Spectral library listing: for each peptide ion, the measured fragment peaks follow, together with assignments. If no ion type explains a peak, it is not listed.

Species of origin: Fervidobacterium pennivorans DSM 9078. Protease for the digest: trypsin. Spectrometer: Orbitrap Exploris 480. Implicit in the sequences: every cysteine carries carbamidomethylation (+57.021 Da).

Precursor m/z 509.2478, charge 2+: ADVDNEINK
129.103   100 [y1-H2O]
130.087   17 [y1-NH3]
147.113   34 [y1]
159.077   49 [a2]
187.072   49 [b2]
243.146   5 [y2-H2O]
244.130   14 [y2-NH3]
261.157   64 [y2]
329.145   5 [int. VDN]
359.121   34 [int. DNE]
374.241   23 [y3]
458.189   13 [int. VDNE]
472.207   11 [int. DNEI]
503.284   8 [y4]
617.327   31 [y5]
714.344   5 [y6-H2O]
715.331   8 [y6-NH3]
732.354   85 [y6]
831.422   39 [y7]
946.449   15 [y8]
Confidence in the match: high

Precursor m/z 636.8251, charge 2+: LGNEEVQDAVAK
129.102   32 [y1-H2O]
130.086   17 [y1-NH3]
143.118   21 [a2]
147.112   43 [y1]
171.112   53 [b2]
172.071   22 [int. GN]
200.139   9 [y2-H2O]
216.098   21 [int. NE-CO]
218.149   75 [y2]
226.082   18 [int. NE-H2O]
228.134   10 [int. VQ]
244.093   48 [int. NE]
259.092   10 [int. EE]
285.155   46 [b3]
286.141   10 [int. DAV]
301.115   15 [int. GNE]
315.129   14 [int. QDA]
317.218   25 [y3]
343.162   8 [int. VQD]
373.134   17 [int. NEE]
386.202   13 [a4]
388.255   42 [y4]
397.171   19 [b4-NH3]
414.196   37 [b4]
430.156   10 [int. GNEE]
472.200   8 [int. NEEV]
503.282   42 [y5]
525.231   13 [b5-H2O]
543.241   17 [b5]
613.333   10 [y6-H2O]
614.313   28 [y6-NH3]
631.340   85 [y6]
642.313   15 [b6]
730.408   100 [y7]
841.439   15 [y8-H2O]
842.426   7 [y8-NH3]
859.450   94 [y8]
970.489   13 [y9-H2O]
988.491   43 [y9]
1102.540   13 [y10]
1142.531   19 [y11-NH3]
1159.558   59 [y11]
Confidence in the match: high

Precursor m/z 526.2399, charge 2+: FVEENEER
120.081   100 [imm F]
158.093   6 [y1-NH3]
175.119   23 [y1]
201.124   4 [int. VE-CO]
219.150   75 [a2]
229.119   3 [int. VE]
247.145   15 [b2]
304.163   12 [y2]
433.209   3 [y3]
530.220   4 [y4-NH3]
547.249   14 [y4]
658.280   4 [y5-H2O]
676.291   18 [y5]
787.322   12 [y6-H2O]
805.334   94 [y6]
904.405   17 [y7]
Confidence in the match: high